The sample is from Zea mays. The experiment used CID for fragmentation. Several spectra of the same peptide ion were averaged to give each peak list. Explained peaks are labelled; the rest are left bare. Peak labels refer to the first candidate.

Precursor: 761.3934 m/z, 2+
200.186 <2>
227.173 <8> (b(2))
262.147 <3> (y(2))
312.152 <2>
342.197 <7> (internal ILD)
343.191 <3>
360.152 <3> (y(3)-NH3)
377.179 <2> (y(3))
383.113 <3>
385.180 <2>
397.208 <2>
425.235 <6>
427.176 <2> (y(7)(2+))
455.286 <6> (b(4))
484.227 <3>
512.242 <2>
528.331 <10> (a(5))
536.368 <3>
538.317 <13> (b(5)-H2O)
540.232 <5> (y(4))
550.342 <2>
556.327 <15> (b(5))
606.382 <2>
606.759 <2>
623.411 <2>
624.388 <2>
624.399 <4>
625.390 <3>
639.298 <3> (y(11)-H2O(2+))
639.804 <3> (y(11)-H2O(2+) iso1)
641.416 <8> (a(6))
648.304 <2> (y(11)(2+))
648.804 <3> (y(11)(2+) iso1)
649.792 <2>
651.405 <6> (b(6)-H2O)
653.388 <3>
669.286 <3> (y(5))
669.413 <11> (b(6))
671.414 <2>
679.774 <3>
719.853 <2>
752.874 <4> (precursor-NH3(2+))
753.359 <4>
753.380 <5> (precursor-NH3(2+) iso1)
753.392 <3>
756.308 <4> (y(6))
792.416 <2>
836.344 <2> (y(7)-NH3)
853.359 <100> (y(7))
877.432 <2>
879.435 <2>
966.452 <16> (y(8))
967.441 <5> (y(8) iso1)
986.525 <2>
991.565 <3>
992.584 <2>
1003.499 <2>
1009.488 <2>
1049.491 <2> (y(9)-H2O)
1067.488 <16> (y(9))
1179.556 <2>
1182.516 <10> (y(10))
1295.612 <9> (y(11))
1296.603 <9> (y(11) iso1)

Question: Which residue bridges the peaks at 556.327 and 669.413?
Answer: A residue mass of 113.084, that of leucine or isoleucine (L/I), matches the observed gap of 113.086.

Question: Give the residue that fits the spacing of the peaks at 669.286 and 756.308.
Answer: The residue matching the gap of 87.022 is serine (S), residue mass 87.032.

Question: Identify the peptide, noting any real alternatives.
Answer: LILDTLPSEYDSR
Confidence: very strong

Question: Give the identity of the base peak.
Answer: Assignment for m/z 853.359: y(7), i.e. the last 7 residues (PSEYDSR), charge 1+.